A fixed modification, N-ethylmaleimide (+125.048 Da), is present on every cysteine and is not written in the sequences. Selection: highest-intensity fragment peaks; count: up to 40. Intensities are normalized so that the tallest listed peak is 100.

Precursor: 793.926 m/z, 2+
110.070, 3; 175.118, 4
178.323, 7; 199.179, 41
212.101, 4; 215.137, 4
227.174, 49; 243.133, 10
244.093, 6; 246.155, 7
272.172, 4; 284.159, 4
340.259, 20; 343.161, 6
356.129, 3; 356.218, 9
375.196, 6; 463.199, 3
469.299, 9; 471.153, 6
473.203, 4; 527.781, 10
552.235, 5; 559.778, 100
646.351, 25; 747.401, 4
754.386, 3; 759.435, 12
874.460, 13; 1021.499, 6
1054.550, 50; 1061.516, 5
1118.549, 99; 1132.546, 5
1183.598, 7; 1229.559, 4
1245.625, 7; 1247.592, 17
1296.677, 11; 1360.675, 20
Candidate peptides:
- IILEPM(ox)DLGTIEAR, 99%
Modifications: oxidation on M6
Formula: C69H119N17O23S
Theoretical neutral mass: 1585.8385 Da
Explained intensity: 87%
Bond coverage: 10 of 13
Neutral mass: 1585.837 Da
Order not fixed by the main ion series: G9-I11
Peak identities: {"175.118": "y1+", "199.179": "a2+", "215.137": "int TI", "227.174": "b2+", "243.133": "int LE", "246.155": "y2+", "340.259": "b3+", "356.218": "int ILE", "375.196": "y3+", "469.299": "b4+", "473.203": "int PM(ox)DL", "527.781": "y10-CH4SO++", "559.778": "y10++", "646.351": "y6+", "759.435": "y7+", "874.460": "y8+", "1021.499": "y9+", "1054.550": "y10-CH4SO+", "1118.549": "y10+", "1183.598": "y11-CH4SO+", "1247.592": "y11+", "1296.677": "y12-CH4SO+", "1360.675": "y12+"}
Looks chimeric with: NEVLAALESEDLER [z=2] - b2+ 244.093, b3+ 343.161, y9+ 1061.516, y10+ 1132.546, y11+ 1245.625

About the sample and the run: The study covers Yarrowia lipolytica and Rhodotorula toruloides. For digestion, trypsin was used. Frag. method: HCD.